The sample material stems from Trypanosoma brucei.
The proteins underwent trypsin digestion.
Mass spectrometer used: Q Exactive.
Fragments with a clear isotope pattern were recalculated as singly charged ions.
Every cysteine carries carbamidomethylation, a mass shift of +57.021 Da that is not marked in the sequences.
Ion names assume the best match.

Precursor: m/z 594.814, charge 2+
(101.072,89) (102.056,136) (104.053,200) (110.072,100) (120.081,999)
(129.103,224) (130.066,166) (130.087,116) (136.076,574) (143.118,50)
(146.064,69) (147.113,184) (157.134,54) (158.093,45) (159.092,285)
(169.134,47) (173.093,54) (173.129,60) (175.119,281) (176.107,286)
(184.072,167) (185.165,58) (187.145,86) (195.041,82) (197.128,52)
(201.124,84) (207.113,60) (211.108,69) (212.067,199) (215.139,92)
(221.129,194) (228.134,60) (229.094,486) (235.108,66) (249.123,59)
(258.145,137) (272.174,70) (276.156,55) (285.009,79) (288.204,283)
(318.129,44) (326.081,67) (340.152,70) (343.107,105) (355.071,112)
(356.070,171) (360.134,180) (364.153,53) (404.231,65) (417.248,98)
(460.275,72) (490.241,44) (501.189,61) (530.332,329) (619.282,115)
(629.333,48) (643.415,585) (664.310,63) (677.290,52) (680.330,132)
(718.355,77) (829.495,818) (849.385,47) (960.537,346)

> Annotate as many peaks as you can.
- 175.119: y1+ +R
- 288.204: y2+ +L
- 417.248: y3+ +E
- 530.332: y4+ +L
- 643.415: y5+ +I
- 829.495: y6+ +W
- 960.537: y7+ +M
- 229.094: b2+ +NN
- 360.134: b3+ +M
- 158.093: y1-NH3+
- 212.067: b2-NH3+
- 343.107: b3-NH3+
- 318.129: internal MW
- 102.056: imm(E)
- 104.053: imm(M)
- 159.092: imm(W)

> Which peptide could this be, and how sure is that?
NNMWILELR (very high)

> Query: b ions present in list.
b2 and b3.